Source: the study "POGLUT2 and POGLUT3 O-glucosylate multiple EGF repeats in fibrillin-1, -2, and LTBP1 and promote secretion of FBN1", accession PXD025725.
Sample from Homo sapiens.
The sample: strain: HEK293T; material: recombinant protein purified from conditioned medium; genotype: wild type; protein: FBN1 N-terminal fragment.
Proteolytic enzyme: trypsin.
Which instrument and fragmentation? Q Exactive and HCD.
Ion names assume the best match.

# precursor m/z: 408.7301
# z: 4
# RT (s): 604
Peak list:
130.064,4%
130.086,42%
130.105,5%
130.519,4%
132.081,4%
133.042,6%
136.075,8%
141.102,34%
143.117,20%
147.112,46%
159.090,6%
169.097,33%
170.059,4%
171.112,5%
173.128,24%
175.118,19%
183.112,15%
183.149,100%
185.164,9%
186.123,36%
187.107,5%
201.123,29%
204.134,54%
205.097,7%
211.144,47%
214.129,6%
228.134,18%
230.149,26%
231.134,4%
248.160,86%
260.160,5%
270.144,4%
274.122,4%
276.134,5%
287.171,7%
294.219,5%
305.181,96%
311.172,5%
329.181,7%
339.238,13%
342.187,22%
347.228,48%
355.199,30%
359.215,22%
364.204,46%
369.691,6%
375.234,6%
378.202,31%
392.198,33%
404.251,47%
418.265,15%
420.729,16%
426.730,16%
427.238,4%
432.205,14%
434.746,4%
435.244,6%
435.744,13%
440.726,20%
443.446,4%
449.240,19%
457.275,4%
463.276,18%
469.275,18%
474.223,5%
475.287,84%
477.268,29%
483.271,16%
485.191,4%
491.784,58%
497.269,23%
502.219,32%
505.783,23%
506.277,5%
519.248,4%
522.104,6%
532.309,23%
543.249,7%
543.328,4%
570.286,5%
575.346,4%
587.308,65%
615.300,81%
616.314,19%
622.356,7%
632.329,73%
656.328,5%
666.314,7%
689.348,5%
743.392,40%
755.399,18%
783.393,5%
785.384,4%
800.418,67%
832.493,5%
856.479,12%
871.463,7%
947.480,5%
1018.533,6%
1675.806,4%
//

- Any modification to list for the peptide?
  Yes. On the peptide: carbamidomethylation on C4 and carbamidomethylation on K6.

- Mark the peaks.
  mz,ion
147.11,y1 +K
248.16,y2 +T
347.23,y3 +V
418.27,y4 +A
475.29,y5 +G
622.36,y6 +F
832.49,y8 +PL
214.13,b2 +RG
342.19,b3 +Q
502.22,b4 +C(+57.02)
615.30,b5 +I
800.42,b6 +K(+57.02)
449.24,b7^2 +P
505.78,b8^2 +L
130.09,y1-17
230.15,y2-18
231.13,y2-17
201.12,y4-17^2
457.28,y5-18
359.22,y7-18^2
485.19,b4-17
783.39,b6-17
392.20,b6-17^2
440.73,b7-17^2
497.27,b8-17^2
474.22,a4
587.31,a5
228.13,int. GAV
276.13,int. FGA
329.18,int. GAVT
543.33,int. K(+57.02)PLF
133.04,immonium C(cam)

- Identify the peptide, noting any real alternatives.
  RGQC(+57.02)IK(+57.02)PLFGAVTK
P(correct): 0.90